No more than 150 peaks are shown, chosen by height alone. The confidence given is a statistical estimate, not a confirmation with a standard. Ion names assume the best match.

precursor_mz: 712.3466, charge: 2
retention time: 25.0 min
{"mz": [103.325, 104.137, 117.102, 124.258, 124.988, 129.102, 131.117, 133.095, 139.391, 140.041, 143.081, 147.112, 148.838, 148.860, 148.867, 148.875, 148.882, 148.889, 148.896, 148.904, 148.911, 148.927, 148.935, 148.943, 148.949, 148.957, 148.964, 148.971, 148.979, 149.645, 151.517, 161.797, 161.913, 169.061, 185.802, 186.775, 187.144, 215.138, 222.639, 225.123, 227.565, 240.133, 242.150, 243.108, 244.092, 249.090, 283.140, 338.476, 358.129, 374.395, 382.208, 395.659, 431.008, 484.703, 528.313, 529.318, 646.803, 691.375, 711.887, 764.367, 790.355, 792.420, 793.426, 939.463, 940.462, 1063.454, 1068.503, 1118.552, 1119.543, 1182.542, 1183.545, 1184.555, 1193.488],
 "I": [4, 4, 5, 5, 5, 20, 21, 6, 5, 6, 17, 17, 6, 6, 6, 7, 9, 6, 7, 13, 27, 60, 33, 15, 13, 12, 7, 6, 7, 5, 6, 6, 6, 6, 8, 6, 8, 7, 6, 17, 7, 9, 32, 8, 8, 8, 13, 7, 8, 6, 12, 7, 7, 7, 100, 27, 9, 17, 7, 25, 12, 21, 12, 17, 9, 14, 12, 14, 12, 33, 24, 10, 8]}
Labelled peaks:
y_1 +K 147.112
y_5 528.313
y_6 +Y 691.375
y_7 +T 792.420
y_8 +M(ox) 939.463
y_9 +E 1068.503
y_10 +N 1182.542
b_2 +IQ 242.150
y_1-H2O 129.102
y_10-CH4SO 1118.552
y_11-H2O++ 646.803
b_2-NH3 225.123
internal-PGQ 283.140
internal-PGQV 382.208
y_5 isotope 529.318
y_7 isotope 793.426
y_8 isotope 940.462
y_10 isotope 1183.545
y_10 2nd isotope 1184.555
ID: IQNEM(ox)TYPGQVK, 0.99
Modified residues: oxidation on M5 | Chemical formula: C61H98N16O21S | Monoisotopic mass: 1422.6813 Da | Intensity explained: 43% | Bond coverage: 7 of 11 | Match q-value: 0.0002 | Taxon: Prevotella intermedia | Measured neutral mass: 1422.679 Da | Residues the ladder does not order: I1-Q2, P8-V11

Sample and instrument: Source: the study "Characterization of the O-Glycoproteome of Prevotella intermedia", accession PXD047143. The sample was sourced from Prevotella intermedia ATCC 25611 = DSM 20706. Cleaved with trypsin. The spectra were recorded on Orbitrap Fusion Lumos.